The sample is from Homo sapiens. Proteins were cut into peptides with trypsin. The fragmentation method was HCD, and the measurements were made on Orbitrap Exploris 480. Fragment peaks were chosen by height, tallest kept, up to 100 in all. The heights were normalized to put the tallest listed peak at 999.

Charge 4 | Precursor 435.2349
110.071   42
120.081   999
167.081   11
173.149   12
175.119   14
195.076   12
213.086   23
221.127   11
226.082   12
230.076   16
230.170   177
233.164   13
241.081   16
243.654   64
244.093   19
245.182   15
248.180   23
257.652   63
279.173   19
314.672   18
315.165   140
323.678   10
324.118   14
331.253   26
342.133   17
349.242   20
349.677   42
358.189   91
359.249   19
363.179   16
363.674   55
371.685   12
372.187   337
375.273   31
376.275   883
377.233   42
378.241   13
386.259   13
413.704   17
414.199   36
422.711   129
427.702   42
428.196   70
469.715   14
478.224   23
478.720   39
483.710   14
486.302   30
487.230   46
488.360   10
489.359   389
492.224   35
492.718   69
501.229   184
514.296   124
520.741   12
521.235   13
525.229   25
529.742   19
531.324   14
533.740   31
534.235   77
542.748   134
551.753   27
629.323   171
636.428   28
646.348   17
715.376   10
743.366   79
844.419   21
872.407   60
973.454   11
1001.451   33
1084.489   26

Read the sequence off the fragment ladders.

Neutral mass 1736.910 Da (precursor m/z 435.2349, 4+).

y series from the C-terminal end, starting value H2O + H+ (19.018):
y1 376.275: +357.257 = K(+229.16)
y2 489.359: +113.084 = L/I
y3 636.428: +147.069 = F
Taking the last y ion from MH+ leaves 1101.49 = a stretch of undetermined residues

b-ion series, N-terminus onward, starting at 1.007 (a proton):
b2 514.296: +513.289 = a mass that would fit F + H, after taking off the terminal +229.16
b3 629.323: +115.027 = D
b4 743.366: +114.043 = N
b5 872.407: +129.041 = E
b6 1001.451: +129.044 = E

b 1001.451 plus y 636.428 differs from the neutral mass plus two protons by 101.05 = T

Result: [gap 513.289]DNEETFLK(+229.16), incomplete where a mass is shown. Any L could be I.

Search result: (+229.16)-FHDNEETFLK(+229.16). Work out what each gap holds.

Gap 513.289 -> (+229.16)-FH (513.290)
Whole peptide: calculated 1736.914 Da, measured 1736.910.

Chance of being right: 99%
Labelled peaks: 120.08 [imm(F)] | 376.28 [y1] | 489.36 [y2] | 372.19 [b4++] | 501.23 [b6++] | 230.17 [tag ion] | 629.32 [b3] | 315.17 [b3++] | 542.75 [b7-H2O++] | 514.30 [b2] | 743.37 [b4] | 428.20 [b5-NH3++] | 492.72 [b6-NH3++] | 257.65 [b2++] | 872.41 [b5] | 363.67 [b4-NH3++] | 110.07 [imm(H)] | 427.70 [b5-H2O++] | 492.22 [b6-H2O++] | 1001.45 [b6] | 486.30 [a2] | 636.43 [y3] | 551.75 [b7++] | 1084.49 [b7-H2O] | 844.42 [a5] | 349.24 [a1] | 359.25 [y1-NH3] | 244.09 [internal-NE] | 363.18 [b4-H2O++] | 230.08 [internal-DN] | 245.18 [y2++] | 226.08 [internal-NE-H2O] | 973.45 [a6] | 715.38 [a4]